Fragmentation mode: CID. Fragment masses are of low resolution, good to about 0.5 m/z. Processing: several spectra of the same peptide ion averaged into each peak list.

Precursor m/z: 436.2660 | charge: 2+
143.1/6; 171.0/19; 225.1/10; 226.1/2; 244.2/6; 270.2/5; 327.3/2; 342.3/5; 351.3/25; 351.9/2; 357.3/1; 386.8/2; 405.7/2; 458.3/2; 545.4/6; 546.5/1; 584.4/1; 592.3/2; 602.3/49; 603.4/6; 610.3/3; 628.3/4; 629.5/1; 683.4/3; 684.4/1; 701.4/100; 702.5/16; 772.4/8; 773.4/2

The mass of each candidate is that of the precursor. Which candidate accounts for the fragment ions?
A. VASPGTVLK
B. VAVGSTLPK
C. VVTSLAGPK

Which one? B, VAVGSTLPK. The matched b and y ions number 5 for A, 13 for B and 4 for C.

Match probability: 99%
Peaks accounted for:
mz,ion
244.2,y2
357.3,y3
545.4,y5
602.3,y6
701.4,y7
351.3,y7^2
772.4,y8
386.8,y8^2
171.0,b2
270.2,b3
628.3,b7
683.4,y7-18
342.3,y7-18^2
610.3,b7-18
143.1,a2
546.5,y5 isotope
603.4,y6 isotope
702.5,y7 isotope
773.4,y8 isotope